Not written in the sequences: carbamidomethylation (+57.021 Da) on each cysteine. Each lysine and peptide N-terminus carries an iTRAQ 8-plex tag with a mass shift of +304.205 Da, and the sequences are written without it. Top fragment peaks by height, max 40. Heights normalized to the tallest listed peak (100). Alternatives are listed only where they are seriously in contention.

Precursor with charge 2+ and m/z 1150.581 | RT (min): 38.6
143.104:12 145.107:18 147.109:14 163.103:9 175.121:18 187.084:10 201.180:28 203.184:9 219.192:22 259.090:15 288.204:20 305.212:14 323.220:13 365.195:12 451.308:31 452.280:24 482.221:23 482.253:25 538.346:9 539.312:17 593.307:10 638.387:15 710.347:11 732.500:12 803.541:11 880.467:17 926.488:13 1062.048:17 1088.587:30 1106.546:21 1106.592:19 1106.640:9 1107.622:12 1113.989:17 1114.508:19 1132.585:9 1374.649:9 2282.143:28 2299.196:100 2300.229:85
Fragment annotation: y1 +R = 175.121, y6 = 710.347, y8 +GI = 880.467, y12 = 1374.649, b1 +F = 452.280, b2 +S = 539.312, b3 +V = 638.387, b7 = 926.488, cleaved tag = 305.212
Leading candidate: FSVGSGSPYAYGILDSGYR
ID confidence: 0.90
Elemental formula: C98[13C]7H154N25[15N]O32 | Calculated mass: 2299.1428 Da | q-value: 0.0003 | Precursor neutral mass: 2299.147 Da | Residues the ladder does not order: G4-S7, P8-Y11, G12-I13, L14-Y18

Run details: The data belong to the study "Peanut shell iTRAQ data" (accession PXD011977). The sample originates from Arachis hypogaea. Enzyme: trypsin. Data were collected on TripleTOF 5600.